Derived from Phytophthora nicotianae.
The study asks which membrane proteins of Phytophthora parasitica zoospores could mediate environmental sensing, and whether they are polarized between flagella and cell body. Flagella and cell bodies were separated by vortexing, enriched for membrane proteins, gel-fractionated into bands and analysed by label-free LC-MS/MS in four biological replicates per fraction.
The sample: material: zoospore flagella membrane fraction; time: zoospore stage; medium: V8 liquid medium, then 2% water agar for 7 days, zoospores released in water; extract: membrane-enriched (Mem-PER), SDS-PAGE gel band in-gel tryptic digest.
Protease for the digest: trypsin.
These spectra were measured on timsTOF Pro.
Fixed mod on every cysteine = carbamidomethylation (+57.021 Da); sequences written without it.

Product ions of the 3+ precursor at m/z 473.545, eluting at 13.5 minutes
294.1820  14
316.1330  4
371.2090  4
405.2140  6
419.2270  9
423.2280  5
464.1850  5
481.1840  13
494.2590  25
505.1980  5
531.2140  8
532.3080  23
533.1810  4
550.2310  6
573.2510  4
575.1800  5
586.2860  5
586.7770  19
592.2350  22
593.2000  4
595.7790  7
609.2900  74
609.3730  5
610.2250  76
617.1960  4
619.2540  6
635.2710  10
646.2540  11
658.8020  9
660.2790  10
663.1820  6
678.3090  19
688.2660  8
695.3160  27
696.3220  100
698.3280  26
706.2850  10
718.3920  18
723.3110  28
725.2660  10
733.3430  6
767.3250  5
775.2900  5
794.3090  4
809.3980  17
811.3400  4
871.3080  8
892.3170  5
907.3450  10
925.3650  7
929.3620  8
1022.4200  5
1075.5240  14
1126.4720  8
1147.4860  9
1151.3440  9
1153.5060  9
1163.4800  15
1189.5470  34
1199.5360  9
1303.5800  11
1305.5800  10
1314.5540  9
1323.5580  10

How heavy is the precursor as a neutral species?
With 1.00728 as the proton mass, (m/z − 1.00728) × 3 = 1417.613 Da.

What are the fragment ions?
{"294.1820": "y2 +FK", "423.2280": "y3 +E", "494.2590": "y4 +A", "609.2900": "y5 +D", "696.3220": "y6 +S", "809.3980": "y7 +L", "1075.5240": "y9 +HE", "1189.5470": "y10 +N", "1303.5800": "y11 +N", "481.1840": "b4", "610.2250": "b5 +E", "723.3110": "b6 +L", "925.3650": "b8 +SD", "405.2140": "y3-H2O", "678.3090": "y6-H2O", "593.2000": "b5-NH3", "706.2850": "b6-NH3", "907.3450": "b8-H2O", "695.3160": "a6"}

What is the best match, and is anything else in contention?
1. DNNHELSDAEFK: 99%

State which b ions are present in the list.
b4, b5, b6 and b8.

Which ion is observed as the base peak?
The peak at m/z 696.3220 is the ion y6, which here means the last 6 residues (SDAEFK), charge 1+.